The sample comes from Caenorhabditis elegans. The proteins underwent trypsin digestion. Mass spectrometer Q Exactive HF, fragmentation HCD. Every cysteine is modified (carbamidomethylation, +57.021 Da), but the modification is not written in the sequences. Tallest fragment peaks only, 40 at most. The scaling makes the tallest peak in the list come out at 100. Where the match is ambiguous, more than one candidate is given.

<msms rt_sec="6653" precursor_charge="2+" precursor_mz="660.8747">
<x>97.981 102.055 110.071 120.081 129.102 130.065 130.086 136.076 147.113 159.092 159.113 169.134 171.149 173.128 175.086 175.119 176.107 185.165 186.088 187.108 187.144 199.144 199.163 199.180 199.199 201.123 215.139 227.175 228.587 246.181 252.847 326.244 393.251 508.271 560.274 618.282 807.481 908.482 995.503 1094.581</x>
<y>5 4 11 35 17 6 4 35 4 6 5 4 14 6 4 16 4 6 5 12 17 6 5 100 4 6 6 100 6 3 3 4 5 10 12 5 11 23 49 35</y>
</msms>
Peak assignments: 147.11 y1, 246.18 y2, 393.25 y3, 508.27 y4, 995.50 y9, 1094.58 y10, 227.18 b2, 326.24 b3, 129.10 y1-H2O, 130.09 y1-NH3, 199.18 a2, 159.11 internal VS-CO, 187.11 internal VS, 187.14 internal TI-CO, 215.14 internal TI, 102.06 imm(E), 120.08 imm(F)
Best match: LLVSGETIDFVK
Estimated probability: 99%
Also possible: -
Modified residues: none | Formula: C61H101N13O19 | Intensity explained: 67% | Cleavages seen: 6 of 11 | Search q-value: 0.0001 | Protein's organism: Caenorhabditis elegans | Residues the ladder does not order: S4-I8